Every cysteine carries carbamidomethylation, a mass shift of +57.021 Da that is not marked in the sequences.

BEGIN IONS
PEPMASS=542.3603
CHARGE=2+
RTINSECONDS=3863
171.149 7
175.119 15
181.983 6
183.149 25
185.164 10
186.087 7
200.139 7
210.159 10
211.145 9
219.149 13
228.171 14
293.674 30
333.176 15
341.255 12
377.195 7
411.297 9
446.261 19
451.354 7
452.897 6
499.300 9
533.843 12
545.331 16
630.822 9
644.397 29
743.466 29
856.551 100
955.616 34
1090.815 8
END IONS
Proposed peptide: KVIVVVLGEK [high, 99%]
Molecular formula: C51H94N12O13
Monoisotopic mass: 1082.7063 Da
Measured neutral mass: 1082.706 Da
Order taken from the database: G8-K10
Fragment annotation:
b2-H2O 210.159
b2-NH3 211.145
b2 228.171
y3 333.176
b3 341.255
int(VIVV) 411.297
y4 446.261
parent-NH3^2 533.843
y5 545.331
y6 644.397
y7 743.466
y8 856.551
y9 955.616

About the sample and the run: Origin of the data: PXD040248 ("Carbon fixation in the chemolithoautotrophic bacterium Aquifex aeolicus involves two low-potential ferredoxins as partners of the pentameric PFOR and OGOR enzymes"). Source organism: Aquifex aeolicus. Sample conditions: strain: VF5; material: cells; medium: SME mineral medium with H2/CO2 and thiosulfate; time: late exponential phase; extract: soluble fraction. Protease for the digest: trypsin. MS instrument: Q Exactive | fragmentation: HCD.